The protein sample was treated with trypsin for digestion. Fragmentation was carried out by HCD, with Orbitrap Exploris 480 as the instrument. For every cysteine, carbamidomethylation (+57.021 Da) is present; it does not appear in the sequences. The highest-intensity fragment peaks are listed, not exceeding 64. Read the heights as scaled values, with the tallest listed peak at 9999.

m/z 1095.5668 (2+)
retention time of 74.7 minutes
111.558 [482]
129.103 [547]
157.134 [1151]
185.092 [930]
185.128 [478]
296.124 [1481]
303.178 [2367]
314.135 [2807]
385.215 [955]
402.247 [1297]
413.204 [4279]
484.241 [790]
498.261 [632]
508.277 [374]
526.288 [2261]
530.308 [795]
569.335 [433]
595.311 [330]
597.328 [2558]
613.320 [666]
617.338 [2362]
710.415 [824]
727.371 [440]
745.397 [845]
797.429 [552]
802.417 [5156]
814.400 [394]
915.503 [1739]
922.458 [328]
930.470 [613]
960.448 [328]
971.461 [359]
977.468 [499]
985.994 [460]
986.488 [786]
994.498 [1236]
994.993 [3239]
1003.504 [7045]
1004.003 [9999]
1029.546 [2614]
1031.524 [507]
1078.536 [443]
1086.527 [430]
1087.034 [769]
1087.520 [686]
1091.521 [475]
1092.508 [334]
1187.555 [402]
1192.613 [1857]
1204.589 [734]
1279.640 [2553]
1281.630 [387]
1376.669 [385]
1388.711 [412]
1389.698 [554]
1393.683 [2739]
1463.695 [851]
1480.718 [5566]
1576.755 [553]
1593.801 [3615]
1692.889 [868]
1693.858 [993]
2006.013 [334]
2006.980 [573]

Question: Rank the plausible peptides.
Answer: AIPSEVLSNSYNLGQSQVRQ (confidence 0.99)

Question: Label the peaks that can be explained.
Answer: 157.134 (a_2), 185.092 (internal PS), 185.128 (b_2), 296.124 (internal PSE-H2O), 303.178 (y_2), 314.135 (internal PSE), 402.247 (y_3), 413.204 (internal PSEV), 498.261 (b_5), 526.288 (internal PSEVL), 530.308 (y_4), 569.335 (a_6), 597.328 (b_6), 613.320 (internal PSEVLS), 617.338 (y_5), 710.415 (b_7), 745.397 (y_6), 802.417 (y_7), 915.503 (y_8), 994.498 (y_18-H2O 2+), 994.993 (y_18-NH3 2+), 1003.504 (y_18 2+), 1004.003 (y_18 2+ 13C), 1029.546 (y_9), 1192.613 (y_10), 1279.640 (y_11), 1376.669 (y_12-NH3), 1388.711 (b_13), 1393.683 (y_12), 1463.695 (y_13-NH3), 1480.718 (y_13), 1593.801 (y_14), 1692.889 (y_15), 2006.013 (y_18)

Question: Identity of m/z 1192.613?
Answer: The annotation at m/z 1192.613 is y_10, which stands for the last 10 residues (YNLGQSQVRQ), charge 1+.

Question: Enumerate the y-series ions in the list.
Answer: y2, y3, y4, y5, y6, y7, y8, y9, y10, y11, y12, y13, y14, y15 and y18.

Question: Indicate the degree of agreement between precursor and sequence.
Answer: The m/z should be 1095.5611 in theory, so the error is +5.2 ppm.